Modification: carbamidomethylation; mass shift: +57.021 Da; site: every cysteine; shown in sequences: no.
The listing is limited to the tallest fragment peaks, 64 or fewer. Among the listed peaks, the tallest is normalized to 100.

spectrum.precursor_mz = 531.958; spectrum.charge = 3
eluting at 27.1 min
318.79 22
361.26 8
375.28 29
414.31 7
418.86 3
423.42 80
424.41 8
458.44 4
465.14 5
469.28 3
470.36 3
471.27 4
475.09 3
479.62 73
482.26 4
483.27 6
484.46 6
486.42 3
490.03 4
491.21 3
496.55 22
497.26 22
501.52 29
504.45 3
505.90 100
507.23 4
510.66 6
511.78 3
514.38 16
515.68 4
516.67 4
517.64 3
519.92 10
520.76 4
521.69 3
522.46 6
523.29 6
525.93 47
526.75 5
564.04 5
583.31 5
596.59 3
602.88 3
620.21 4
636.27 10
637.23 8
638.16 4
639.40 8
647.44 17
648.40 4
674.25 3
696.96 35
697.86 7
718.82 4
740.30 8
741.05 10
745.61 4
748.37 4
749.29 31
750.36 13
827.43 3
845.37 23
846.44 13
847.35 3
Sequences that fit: {"RHNIDIPTLCNLK": 0.90}
Modified residues: only the fixed ones
Elemental formula: C68H116N22O20S
Intensity explained: 44%
Backbone bonds with an ion: 4 of 12
Observed mass: 1592.852 Da
Explained peaks: 318.79 -> b5(2+), 375.28 -> b6(2+), 423.42 -> y7(2+), 479.62 -> y8(2+), 525.93 -> p-H2O(3+), 636.27 -> b5, 647.44 -> y5, 648.40 -> y5 iso1, 748.37 -> y6, 749.29 -> b6, 750.36 -> b6 iso1, 845.37 -> y7

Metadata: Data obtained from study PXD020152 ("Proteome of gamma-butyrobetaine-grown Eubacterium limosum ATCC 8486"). Origin (species): Eubacterium limosum. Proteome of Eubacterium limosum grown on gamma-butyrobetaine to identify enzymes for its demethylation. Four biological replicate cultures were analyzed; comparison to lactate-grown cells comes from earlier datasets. Sample conditions: strain: ATCC 8486; genome: CP019962.1; material: cells; treatment: gamma-butyrobetaine as growth substrate; dose: 50 mM; medium: defined anaerobic low salt medium. The digestion used trypsin. The instrument in this experiment was Orbitrap Fusion. Expect fragment mass errors of up to 0.5 m/z.